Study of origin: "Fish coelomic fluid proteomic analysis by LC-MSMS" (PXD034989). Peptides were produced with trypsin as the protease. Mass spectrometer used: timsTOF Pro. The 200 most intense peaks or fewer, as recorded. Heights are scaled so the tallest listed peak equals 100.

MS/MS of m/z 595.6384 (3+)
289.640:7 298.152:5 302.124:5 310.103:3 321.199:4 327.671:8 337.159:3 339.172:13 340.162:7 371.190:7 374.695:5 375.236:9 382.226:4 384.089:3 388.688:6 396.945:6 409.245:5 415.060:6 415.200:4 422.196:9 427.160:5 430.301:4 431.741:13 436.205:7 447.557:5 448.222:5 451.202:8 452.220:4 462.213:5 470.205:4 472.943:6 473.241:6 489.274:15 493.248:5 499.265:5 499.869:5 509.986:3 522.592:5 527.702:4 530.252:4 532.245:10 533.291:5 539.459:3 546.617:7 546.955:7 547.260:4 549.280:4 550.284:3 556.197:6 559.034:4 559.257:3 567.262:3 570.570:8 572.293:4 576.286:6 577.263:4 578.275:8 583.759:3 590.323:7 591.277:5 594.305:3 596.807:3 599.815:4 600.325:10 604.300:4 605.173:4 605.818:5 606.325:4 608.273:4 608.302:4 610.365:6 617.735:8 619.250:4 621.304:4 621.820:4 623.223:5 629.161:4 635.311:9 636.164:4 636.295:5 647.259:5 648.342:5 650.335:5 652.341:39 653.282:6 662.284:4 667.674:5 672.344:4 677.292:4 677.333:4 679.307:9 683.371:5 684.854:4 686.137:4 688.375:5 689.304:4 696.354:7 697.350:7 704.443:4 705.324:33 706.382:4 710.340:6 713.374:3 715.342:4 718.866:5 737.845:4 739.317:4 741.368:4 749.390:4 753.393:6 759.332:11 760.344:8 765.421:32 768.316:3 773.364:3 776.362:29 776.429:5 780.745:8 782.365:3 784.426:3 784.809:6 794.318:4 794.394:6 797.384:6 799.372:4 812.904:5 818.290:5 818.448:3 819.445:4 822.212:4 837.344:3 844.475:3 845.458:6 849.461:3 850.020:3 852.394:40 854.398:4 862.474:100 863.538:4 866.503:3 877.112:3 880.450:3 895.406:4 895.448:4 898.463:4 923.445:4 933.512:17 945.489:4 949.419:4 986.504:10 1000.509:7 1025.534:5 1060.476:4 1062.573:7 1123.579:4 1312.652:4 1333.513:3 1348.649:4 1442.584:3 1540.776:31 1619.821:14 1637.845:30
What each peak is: HQA internal (337.159), y6-17(2+) (374.695), y3 (375.236), y7(2+) (431.741), NHQA internal (451.202), b8(2+) (462.213), b4 (473.241), y4 (489.274), INHQ internal (493.248), y14(3+) (546.617), y14(3+) iso1 (546.955), y10(2+) (599.815), y5-17 (635.311), y5 (652.341), PDINHQ internal (705.324), y12(2+) (713.374), y6 (765.421), b14-17(2+) (797.384), y7-18 (844.475), y7-17 (845.458), b7 (852.394), y7 (862.474), b8 (923.445), y8 (933.512), y11 (1312.652), y13 (1540.776), y14-18 (1619.821), y14 (1637.845)
Putative IDs:
1. FPDINHQAPLYNTVR (prob. 99%)
Formula: C81H121N23O23 | Monoisotopic mass: 1783.9006 Da | Bonds covered: 11 of 14 | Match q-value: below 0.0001 | Order not shown by the fragments: H6-Q7, T13-R15